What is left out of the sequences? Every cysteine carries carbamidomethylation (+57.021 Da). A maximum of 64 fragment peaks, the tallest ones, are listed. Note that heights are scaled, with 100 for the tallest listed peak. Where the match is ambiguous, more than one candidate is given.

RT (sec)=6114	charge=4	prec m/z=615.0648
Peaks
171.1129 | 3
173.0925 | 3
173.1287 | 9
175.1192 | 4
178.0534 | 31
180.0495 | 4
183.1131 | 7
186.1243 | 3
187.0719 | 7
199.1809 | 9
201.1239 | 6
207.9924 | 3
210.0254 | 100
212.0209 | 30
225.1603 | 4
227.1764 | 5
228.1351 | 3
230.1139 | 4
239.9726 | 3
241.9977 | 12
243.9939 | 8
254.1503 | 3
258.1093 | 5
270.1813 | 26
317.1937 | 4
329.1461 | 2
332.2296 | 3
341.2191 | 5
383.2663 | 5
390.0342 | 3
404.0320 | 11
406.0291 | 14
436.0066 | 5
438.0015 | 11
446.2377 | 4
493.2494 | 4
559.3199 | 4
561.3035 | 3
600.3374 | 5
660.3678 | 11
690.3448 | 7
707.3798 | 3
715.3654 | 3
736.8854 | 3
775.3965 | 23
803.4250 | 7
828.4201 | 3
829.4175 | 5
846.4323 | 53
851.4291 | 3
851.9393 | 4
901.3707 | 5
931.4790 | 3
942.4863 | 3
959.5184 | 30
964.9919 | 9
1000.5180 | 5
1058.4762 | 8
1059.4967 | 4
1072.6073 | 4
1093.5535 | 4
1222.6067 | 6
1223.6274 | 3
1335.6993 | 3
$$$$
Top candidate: VTAGEAGGITQHIGAYQIENDGKK [90%]
Molecular formula: C105H169N31O37 | Matched intensity: 14% | Bond coverage: 13 of 23 | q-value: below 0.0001 | From protein: Translation initiation factor IF-2 (infB, P65133) | Residues: 234-257 | Organism: Staphylococcus aureus | Observed mass: 2456.230 Da | Order not fixed by the main ion series: V1-T2, G4-E5, G7-I9, T10-Q11, G14-Y16, N20-D21, G22-K24
Fragment matches: y3+ (332.2296) | y5+ (561.3035) | y6+ (690.3448) | y7+ (803.4250) | y8+ (931.4790) | y11+ (1222.6067) | y12+ (1335.6993) | y13++ (736.8854) | y15++ (851.4291) | y18++ (964.9919) | y19++ (1000.5180) | y21++ (1093.5535) | b2+ (201.1239) | b2-H2O+ (183.1131) | b3-H2O+ (254.1503) | a2+ (173.1287)

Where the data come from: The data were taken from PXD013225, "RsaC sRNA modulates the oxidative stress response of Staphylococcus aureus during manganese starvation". Sample from Staphylococcus aureus. Experimental condition: material: cytoplasmic proteins; method: label-free nanoLC-MS/MS. The sample was digested using trypsin.